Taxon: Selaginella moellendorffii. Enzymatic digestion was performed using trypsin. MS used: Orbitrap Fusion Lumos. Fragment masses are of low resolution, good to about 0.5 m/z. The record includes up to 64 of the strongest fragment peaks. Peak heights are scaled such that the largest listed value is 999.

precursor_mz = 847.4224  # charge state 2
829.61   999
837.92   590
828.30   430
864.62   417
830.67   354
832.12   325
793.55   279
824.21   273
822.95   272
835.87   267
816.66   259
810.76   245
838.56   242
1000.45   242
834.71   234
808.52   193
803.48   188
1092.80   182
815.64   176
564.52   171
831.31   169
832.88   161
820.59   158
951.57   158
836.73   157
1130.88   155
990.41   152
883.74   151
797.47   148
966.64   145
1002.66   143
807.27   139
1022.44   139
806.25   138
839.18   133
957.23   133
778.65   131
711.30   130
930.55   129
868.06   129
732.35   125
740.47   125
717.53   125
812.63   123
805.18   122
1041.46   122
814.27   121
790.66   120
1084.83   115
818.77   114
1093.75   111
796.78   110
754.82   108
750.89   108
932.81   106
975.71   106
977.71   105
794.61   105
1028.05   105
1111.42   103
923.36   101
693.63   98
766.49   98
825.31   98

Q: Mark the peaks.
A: 564.52: y4 | 717.53: b6 | 793.55: y6 | 794.61: y6 isotope | 812.63: b7-H2O | 837.92: precursor-H2O^2 | 864.62: y7 | 977.71: y8 | 1002.66: b9 | 1092.80: y9 | 1093.75: y9 isotope

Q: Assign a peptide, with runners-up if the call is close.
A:
  TLQMQDIATQNFQR (prob. 99%)

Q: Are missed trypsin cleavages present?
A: The peptide contains none.